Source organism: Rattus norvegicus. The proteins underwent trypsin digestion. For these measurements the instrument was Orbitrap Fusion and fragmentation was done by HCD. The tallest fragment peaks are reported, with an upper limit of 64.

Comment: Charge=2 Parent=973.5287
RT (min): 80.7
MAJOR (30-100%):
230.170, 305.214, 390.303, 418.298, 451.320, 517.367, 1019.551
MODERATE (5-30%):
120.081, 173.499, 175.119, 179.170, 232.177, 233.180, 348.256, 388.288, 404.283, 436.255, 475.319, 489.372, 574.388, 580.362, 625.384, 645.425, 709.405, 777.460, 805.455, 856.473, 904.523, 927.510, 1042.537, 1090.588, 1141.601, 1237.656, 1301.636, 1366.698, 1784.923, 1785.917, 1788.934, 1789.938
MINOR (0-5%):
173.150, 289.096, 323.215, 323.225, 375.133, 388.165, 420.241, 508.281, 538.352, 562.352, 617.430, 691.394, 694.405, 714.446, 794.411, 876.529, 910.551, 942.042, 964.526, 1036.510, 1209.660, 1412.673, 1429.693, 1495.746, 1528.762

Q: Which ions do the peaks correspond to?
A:
451.320	y1
580.362	y2
709.405	y3
856.473	y4
927.510	y5
1042.537	y6
1141.601	y7
1301.636	y8
1429.693	y9
1528.762	y10
418.298	b1
517.367	b2
645.425	b3
805.455	b4
904.523	b5
1019.551	b6
1090.588	b7
1237.656	b8
1366.698	b9
1495.746	b10
562.352	y2-H2O
691.394	y3-H2O
1412.673	y9-NH3
390.303	a1
489.372	a2
617.430	a3
777.460	a4
876.529	a5
1209.660	a8
964.526	precursor-H2O++
289.096	internal-QC[Carbamidomethyl]
375.133	internal-C[Carbamidomethyl]VD
388.165	internal-VQC[Carbamidomethyl]
120.081	immonium F
305.214	cleaved tag

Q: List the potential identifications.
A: [TMTpro]-LVQC[Carbamidomethyl]VDAFEEK[TMTpro] - high, 99%

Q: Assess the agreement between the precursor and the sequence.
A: The error is -2.4 ppm, given a calculated m/z of 973.5311.